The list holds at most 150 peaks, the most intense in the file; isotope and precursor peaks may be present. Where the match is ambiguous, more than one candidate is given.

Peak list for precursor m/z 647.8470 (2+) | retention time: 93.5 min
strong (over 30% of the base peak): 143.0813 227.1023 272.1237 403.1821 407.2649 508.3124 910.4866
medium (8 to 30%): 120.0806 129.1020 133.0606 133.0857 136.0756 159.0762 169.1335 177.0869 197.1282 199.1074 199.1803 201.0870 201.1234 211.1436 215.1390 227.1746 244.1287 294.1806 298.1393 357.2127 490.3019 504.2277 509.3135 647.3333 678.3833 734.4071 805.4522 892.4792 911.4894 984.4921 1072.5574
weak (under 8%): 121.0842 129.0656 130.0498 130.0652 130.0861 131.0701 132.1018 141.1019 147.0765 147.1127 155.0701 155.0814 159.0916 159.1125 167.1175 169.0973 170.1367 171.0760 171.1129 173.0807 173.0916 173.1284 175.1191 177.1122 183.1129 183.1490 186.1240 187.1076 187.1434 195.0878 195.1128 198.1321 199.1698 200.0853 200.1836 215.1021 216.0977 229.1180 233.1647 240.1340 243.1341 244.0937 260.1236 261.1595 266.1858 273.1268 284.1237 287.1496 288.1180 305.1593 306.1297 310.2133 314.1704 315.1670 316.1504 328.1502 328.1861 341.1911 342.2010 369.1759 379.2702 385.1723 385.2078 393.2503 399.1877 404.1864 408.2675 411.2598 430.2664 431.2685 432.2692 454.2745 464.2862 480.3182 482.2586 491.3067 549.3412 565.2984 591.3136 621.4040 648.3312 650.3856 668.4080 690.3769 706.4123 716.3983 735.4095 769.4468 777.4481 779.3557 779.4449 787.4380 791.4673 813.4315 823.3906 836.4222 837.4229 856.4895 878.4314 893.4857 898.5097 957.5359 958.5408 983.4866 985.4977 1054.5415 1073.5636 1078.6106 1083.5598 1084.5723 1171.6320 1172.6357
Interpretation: AAEIPPVLTPEAS (very high, 99%)
Modifications: none
Chemical formula: C58H95N13O20
Monoisotopic mass: 1293.6816 Da
Bonds covered: 9 of 12
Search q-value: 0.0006
Precursor neutral mass: 1293.679 Da
Cleavage: one end was not made by the enzyme
Order not shown by the fragments: P6-V7, A12-S13
Matched peaks:
177.0869,y_2 +AS
306.1297,y_3 +E
403.1821,y_4 +P
504.2277,y_5 +T
813.4315,y_8 +PVL
910.4866,y_9 +P
143.0813,b_2 +AA
272.1237,b_3 +E
385.2078,b_4 +I
482.2586,b_5 +P
678.3833,b_7 +PV
791.4673,b_8 +L
159.0762,y_2-H2O
288.1180,y_3-H2O
385.1723,y_4-H2O
892.4792,y_9-H2O
1171.6320,b_12-H2O
244.1287,a_3
357.2127,a_4
650.3856,a_7
294.1806,int PPV
298.1393,int PEA
310.2133,int PVL
314.1704,int AEI
328.1502,int TPE
399.1877,int TPEA
407.2649,int IPPV
411.2598,int PVLT
508.3124,int PPVLT
273.1268,b_3 isotope
404.1864,y_4 isotope
408.2675,int IPPV isotope
509.3135,int PPVLT isotope
893.4857,y_9-H2O isotope
911.4894,y_9 isotope
1172.6357,b_12-H2O isotope

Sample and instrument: The sample was prepared from Marchantia polymorpha. Protease used: trypsin. Instrument: Orbitrap Exploris 480 (fragmentation by HCD).